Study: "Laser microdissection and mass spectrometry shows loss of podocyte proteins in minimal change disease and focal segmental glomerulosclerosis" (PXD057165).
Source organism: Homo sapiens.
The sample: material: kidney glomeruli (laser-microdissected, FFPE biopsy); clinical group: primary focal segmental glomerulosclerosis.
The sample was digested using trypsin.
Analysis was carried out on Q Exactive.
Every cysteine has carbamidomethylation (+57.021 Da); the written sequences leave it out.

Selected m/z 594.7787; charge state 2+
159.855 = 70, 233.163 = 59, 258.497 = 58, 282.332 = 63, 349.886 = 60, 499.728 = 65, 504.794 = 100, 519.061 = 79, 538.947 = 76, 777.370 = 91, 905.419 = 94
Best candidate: GPEGAM(ox)GLPGMR
P(correct): 35%
Not ruled out: GPEGAMGLPGM(ox)R (25%)
Annotated peaks (top candidate): y7 = 777.37, y9 = 905.42